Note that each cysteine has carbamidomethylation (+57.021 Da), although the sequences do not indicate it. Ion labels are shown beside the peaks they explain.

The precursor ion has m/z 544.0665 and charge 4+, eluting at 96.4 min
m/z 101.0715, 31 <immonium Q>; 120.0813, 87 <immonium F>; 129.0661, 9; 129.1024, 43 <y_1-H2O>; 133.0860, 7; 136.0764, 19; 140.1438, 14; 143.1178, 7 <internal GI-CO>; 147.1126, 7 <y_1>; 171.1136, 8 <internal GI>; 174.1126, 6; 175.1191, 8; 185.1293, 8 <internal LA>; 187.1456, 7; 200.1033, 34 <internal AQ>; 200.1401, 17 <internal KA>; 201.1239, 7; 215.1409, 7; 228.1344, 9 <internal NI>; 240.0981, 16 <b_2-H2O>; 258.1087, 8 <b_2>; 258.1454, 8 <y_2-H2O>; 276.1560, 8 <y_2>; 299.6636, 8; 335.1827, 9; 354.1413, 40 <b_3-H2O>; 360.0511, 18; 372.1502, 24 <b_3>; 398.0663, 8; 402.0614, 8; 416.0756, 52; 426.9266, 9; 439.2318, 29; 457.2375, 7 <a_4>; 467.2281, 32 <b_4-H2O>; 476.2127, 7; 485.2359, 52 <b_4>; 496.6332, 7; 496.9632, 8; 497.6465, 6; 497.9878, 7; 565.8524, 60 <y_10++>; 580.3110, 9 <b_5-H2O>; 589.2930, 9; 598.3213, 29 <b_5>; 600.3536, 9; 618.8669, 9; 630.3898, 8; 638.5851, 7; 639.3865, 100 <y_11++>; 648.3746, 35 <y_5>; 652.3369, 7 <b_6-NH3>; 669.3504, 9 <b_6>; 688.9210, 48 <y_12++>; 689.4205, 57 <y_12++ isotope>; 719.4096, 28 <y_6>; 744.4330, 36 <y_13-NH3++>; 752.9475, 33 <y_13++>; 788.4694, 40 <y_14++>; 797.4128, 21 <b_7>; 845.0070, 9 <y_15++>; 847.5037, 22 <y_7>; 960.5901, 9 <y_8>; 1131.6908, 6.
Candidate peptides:
#1 EQNILAQVFGILKAPFKEK (0.99)
PTMs: none
Formula: C102H165N25O27
Theoretical neutral mass: 2172.2307 Da
Protein: Inositol 1,4,5-trisphosphate-gated calcium channel ITPR2 (ITPR2, Q14571)
Location: 511-529
Organism: Homo sapiens
Measured neutral mass: 2172.237 Da
Residues whose order the peaks leave open: E1-Q2, G10-I11, P15-K17

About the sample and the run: The sample was prepared from Homo sapiens. Sample details: extract: K-GG peptide immunoprecipitation; treatment: none. Digestion enzyme: trypsin. MS/MS fragmentation: HCD.